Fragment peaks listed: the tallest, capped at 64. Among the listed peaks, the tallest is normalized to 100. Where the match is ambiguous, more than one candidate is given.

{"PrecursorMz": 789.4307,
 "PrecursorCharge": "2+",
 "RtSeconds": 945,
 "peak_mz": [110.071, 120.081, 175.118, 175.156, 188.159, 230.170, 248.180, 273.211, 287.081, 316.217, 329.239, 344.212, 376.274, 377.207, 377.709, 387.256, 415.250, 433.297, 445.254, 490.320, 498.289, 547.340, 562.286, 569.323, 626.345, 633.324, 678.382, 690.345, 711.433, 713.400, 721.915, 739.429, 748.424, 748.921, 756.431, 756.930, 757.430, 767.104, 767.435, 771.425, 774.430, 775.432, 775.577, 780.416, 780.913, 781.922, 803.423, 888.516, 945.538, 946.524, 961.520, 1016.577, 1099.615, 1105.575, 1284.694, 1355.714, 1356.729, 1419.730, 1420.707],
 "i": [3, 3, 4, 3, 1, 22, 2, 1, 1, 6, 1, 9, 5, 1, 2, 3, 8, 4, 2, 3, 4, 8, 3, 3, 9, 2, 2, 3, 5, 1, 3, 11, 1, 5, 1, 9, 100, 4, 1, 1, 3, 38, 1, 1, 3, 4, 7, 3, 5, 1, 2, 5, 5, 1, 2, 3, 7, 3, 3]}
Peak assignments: y1 +K[TMT6plex] 376.274, y2 +G 433.297, y3 +G 490.320, y4 +G 547.340, y5 +M 678.382, y6 +P 775.432, y7 +L 888.516, y8 +G 945.538, y9 +A 1016.577, b1 +[TMT6plex]-N 344.212, b2 +A 415.250, b3 +M[Oxidation] 562.286, b4 +A 633.324, b5 +G 690.345, b6 +L 803.423, y10-64 1099.615, b3-64 498.289, b4-64 569.323, b5-64 626.345, b6-64 739.429, a1 316.217, a2 387.256, precursor-64(2+) 757.430, precursor-18(2+) 780.416, precursor-17(2+) 780.913, cleaved tag 230.170
Best candidate: [TMT6plex]-NAM[Oxidation]AGLPMGGGK[TMT6plex]
How sure: confident
Modifications: a TMT 6/10/11-plex tag on the N-terminus, oxidation on M3 and a TMT 6/10/11-plex tag on K12
Elemental formula: C61[13C]8H118N16[15N]2O19S2
Monoisotopic mass: 1576.8471 Da
Precursor error: -0.2 ppm
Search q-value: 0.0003
Neutral mass: 1576.847 Da
Order taken from the database: none

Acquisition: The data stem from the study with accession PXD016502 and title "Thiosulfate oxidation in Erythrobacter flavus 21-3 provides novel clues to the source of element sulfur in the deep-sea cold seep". Material from Qipengyuania flava was analysed. The proteins underwent trypsin digestion. The mass spectrometer used was Q Exactive Plus, with HCD as the fragmentation method.